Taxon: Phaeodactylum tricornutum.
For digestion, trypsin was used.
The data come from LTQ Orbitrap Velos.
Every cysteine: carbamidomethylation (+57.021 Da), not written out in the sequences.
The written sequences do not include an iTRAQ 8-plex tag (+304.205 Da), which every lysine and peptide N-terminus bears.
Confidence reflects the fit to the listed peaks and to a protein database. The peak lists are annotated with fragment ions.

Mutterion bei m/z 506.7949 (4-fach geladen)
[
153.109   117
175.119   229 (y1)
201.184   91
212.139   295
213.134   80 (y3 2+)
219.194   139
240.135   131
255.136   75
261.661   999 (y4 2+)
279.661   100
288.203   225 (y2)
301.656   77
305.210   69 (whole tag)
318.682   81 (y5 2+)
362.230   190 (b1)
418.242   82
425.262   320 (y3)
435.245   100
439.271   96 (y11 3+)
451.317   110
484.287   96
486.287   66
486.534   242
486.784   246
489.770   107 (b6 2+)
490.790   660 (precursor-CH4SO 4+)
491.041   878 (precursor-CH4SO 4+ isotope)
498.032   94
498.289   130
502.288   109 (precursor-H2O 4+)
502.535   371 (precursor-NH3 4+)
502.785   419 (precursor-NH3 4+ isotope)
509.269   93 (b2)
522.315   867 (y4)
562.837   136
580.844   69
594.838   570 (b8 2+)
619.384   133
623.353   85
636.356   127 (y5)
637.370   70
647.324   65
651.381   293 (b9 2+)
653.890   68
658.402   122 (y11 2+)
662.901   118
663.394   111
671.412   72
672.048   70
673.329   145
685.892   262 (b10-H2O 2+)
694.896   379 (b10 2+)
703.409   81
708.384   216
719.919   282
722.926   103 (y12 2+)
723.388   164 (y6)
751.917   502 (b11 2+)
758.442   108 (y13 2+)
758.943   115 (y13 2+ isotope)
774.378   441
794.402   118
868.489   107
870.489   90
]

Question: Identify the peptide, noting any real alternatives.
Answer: GM(ox)AEIRPLLSNPHIR
How sure: 90%
Other candidates: -

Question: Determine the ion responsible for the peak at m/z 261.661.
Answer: The signal at m/z 261.661 corresponds to y4 2+, namely the last 4 residues (PHIR), charge 2+.

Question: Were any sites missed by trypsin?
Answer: No site was missed.